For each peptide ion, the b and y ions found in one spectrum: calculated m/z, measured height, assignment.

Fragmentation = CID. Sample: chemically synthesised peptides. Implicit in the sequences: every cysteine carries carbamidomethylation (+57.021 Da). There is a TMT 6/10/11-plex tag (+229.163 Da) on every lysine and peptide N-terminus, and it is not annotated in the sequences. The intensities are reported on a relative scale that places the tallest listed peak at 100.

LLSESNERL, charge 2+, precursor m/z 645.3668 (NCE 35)
288.203  27 y2; 343.254  47 b1; 456.338  47 b2; 543.370  27 b3; 579.819  100 b8++; 618.321  60 y5
672.413  67 b4; 747.363  7 y6; 759.445  20 b5; 834.395  53 y7; 873.488  27 b6; 947.479  67 y8
1002.531  53 b7

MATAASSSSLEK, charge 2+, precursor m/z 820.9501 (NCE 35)
361.211  46 b1; 376.276  70 y1; 432.248  48 b2; 505.318  46 y2; 533.295  63 b3; 604.333  72 b4
605.330  19 y10++; 618.402  23 y3; 675.370  79 b5; 705.434  41 y4; 762.402  52 b6; 792.466  61 y5
849.434  19 b7; 879.498  61 y6; 936.466  19 b8; 966.531  100 y7; 1023.498  18 b9; 1037.568  97 y8
1108.605  71 y9; 1136.582  14 b10; 1209.652  65 y10; 1265.625  58 b11; 1280.690  61 y11